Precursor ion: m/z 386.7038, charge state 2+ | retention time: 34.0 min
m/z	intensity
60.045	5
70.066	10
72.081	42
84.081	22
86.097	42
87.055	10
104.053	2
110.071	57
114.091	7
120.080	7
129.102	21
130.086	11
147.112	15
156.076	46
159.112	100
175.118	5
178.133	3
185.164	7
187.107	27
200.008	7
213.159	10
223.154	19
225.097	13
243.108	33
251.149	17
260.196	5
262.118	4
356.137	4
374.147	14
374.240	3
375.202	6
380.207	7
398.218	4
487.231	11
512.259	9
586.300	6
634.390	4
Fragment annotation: y1 +H at 156.076 | y2 +S at 243.108 | y3 +M at 374.147 | y4 +L at 487.231 | y5 +V at 586.300 | b2 +SV at 187.107 | y2-H2O at 225.097 | y3-H2O at 356.137 | a1 at 60.045 | a2 at 159.112 | int. VL-CO at 185.164 | int. VL at 213.159 | imm. V at 72.081 | imm. L/I at 86.097 | imm. M at 104.053 | imm. H at 110.071
Sequence: SVVLMSH
Confidence: almost certain
PTMs: none
Formula: C33H57N9O10S
Explained intensity: 68%
Backbone bonds with an ion: 5 of 6
Measured neutral mass: 771.393 Da
Cleavage: one end was not made by the enzyme
Order taken from the database: S1-V2

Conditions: organism=Bos taurus. The study asks how infection with the parasite Theileria annulata changes the protein cargo of extracellular vesicles released by host cells. EV were isolated from a bovine lymphosarcoma cell line (BL20) and the same line infected in vitro with T. annulata (TBL20), with six biological replicates each, and compared by label-free proteomics. Sample details: strain: TBL20 (BL20 infected with Theileria annulata Hissar); material: extracellular vesicles from culture supernatant; treatment: Theileria annulata infection; time: 12 hours conditioning; medium: RPMI with 20% EV-depleted fetal calf serum; extract: ultracentrifugation EV pellet, tryptic digest. The protein sample was treated with trypsin for digestion. The instrument was Q Exactive.